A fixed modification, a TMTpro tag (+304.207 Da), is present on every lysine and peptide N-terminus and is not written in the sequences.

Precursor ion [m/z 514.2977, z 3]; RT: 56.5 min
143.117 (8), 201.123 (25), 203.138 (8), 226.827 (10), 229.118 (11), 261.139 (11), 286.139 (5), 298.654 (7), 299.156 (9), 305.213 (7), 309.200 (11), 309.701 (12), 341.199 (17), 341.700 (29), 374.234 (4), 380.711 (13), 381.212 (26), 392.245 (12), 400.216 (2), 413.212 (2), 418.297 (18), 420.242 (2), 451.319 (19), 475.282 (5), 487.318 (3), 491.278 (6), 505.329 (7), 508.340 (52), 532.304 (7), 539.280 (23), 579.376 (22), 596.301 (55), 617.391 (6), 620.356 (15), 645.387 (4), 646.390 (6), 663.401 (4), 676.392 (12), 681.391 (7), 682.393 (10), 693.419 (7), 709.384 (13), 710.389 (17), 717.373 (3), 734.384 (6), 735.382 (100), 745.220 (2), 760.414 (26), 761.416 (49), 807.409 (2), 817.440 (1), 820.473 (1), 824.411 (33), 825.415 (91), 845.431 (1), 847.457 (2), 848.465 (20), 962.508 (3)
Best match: LSDDLNAGK - 99%
PTMs: only the fixed ones
Elemental formula: C54[13C]14H115N13[15N]4O22
Calculated monoisotopic mass: 1539.8754 Da
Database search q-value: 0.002
Protein: Fumarylacetoacetate hydrolase family protein (Bd0294, Q6MR07)
Protein positions: 53-61
Protein's organism: Bdellovibrio bacteriovorus
Measured neutral mass: 1539.871 Da
Stretches of unproven order: none
Matched peaks: 451.319 -> y1+, 508.340 -> y2+, 579.376 -> y3+, 693.419 -> y4+, 418.297 -> b1+, 505.329 -> b2+, 620.356 -> b3+, 735.382 -> b4+, 848.465 -> b5+, 962.508 -> b6+, 676.392 -> y4-NH3+, 487.318 -> b2-H2O+, 717.373 -> b4-H2O+, 820.473 -> a5+, 305.213 -> whole tag

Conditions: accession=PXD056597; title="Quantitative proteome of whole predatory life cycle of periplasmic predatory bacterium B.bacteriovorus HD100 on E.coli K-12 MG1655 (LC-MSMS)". The sample material stems from Bdellovibrio bacteriovorus HD100. Experimental condition: strain: HD100 and K-12 MG1655; material: cell pellet; genotype: wild type; medium: Ca/HEPES buffer. The protease used was trypsin. Instrument of acquisition: Orbitrap Fusion Lumos.